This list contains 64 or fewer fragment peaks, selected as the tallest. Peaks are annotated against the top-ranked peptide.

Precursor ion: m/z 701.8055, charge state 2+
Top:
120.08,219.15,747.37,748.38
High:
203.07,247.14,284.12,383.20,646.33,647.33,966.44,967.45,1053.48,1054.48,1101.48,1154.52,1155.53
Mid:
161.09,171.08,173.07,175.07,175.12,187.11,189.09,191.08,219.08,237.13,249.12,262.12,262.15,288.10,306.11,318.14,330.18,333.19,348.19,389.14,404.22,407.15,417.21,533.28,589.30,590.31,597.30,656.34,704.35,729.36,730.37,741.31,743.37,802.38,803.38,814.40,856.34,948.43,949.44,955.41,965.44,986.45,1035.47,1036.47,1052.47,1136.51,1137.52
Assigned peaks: {"a2": 175.07, "b2": 203.07, "b3-H2O": 284.12, "y3": 383.20, "y6": 656.34, "y7": 743.37, "y8": 814.40, "y10": 986.45, "y11": 1101.48}
Leading candidate: DSVDGDASSSVHVQ - good, 90%
Modifications: none
Elemental formula: C55H87N17O26
Calculated monoisotopic mass: 1401.6008 Da
Precursor mass error: -3.1 ppm
Backbone bonds with an ion: 7 of 13
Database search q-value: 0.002
Protein match: Nitrate/nitrite transporter (AXG93_1587s1330, A0A176WRI5)
Organism: Marchantia polymorpha
Neutral mass: 1401.596 Da
Order not shown by the fragments: D1-S2, G5-D6, S9-V11, H12-Q14

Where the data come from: Derived from Marchantia polymorpha. Cleaved with trypsin. Recorded with HCD fragmentation (instrument: Orbitrap Exploris 480).